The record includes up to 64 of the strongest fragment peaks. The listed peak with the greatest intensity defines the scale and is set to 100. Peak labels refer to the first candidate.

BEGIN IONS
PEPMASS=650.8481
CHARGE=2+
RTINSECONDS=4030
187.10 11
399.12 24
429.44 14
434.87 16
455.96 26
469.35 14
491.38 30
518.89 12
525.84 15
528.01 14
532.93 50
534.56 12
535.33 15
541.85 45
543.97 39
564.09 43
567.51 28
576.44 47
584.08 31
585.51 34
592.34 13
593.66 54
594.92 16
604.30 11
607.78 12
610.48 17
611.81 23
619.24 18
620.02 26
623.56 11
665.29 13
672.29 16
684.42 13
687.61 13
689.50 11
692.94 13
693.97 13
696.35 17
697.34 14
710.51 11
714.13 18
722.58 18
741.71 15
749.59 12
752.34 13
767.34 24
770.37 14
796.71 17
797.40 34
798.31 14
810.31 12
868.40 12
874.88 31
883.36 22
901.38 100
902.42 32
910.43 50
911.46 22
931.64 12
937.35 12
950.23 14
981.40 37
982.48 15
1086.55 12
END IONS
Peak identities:
- 187.10: a2
- 469.35: a5
- 541.85: b10(2+)
- 543.97: y10(2+)
- 585.51: b11(2+)
- 593.66: y11(2+)
- 797.40: b7
- 798.31: b7 iso1
- 883.36: y8-H2O
- 901.38: y8
- 902.42: y8 iso1
- 910.43: b8
- 911.46: b8 iso1
- 981.40: b9
- 982.48: b9 iso1
- 1086.55: y10
Assignment: DVGKPYHIATSL, probability 0.99
Modifications: none | Molecular formula: C59H93N15O18 | Calculated monoisotopic mass: 1299.6823 Da | Precursor error: -0.5 ppm | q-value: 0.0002 | Protein: Phosphoribosylformylglycinamidine synthase (ade3, O14228) | Protein positions: 357-368 | Measured neutral mass: 1299.682 Da | Residues the ladder does not order: G3-K4, P5-H7

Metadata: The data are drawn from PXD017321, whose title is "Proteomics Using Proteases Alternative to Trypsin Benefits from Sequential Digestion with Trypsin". The sample under study is from Schizosaccharomyces pombe OY26. Recorded for this sample: strain: oy26; material: whole cell lysate; extract: in-gel digest with AspN. Protease used: Asp-N. Fragmentation: CID; instrument: LTQ Orbitrap Elite. MS2 resolution: low (0.5 m/z tolerance).